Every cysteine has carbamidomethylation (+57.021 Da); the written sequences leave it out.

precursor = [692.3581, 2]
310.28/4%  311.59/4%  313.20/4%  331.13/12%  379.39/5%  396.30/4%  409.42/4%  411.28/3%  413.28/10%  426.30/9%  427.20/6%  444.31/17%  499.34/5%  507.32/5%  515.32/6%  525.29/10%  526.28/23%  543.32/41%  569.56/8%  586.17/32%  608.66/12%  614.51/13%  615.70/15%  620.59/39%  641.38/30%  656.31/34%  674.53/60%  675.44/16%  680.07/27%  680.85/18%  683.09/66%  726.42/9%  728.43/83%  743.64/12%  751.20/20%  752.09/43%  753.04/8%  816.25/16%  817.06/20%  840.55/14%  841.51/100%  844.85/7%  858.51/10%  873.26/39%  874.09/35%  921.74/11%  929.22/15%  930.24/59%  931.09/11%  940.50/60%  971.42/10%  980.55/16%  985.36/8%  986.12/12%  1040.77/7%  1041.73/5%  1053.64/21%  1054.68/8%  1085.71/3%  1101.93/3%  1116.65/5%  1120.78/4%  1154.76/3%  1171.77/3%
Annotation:
413.28 → y3
641.38 → y5
728.43 → y6
841.51 → y7
940.50 → y8
1053.64 → y9
331.13 → b3
444.31 → b4
543.32 → b5
656.31 → b6
858.51 → b8
971.42 → b9
1085.71 → b10
396.30 → y3-NH3
313.20 → b3-H2O
426.30 → b4-H2O
525.29 → b5-H2O
726.42 → b7-NH3
840.55 → b8-H2O
515.32 → a5
526.28 → b5-NH3 or y4
683.09 → precursor-H2O++
1054.68 → y9 isotope
Best match: NSELVISDINNR(+10.01) - 99%
Modifications: a heavy SILAC label on R12
Elemental formula: C50[13C]6H96N14[15N]4O22
Mass error: -0.9 ppm
Explained intensity: 48%
Protein: Cell shape-determining protein MreC (mreC, A0A0H3KD55)
Protein positions: 196-207
Taxon: Staphylococcus aureus

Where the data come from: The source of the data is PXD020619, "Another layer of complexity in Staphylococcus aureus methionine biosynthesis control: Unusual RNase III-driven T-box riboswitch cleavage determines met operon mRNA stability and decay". Origin (species): Staphylococcus aureus subsp. aureus str. Newman. Sample conditions: strain: Newman; material: cells; medium: chemically defined medium without methionine; treatment: methionine addition after methionine deprivation; dose: 10 mM methionine. The sample was digested using trypsin. MS2 resolution: low (0.5 m/z tolerance).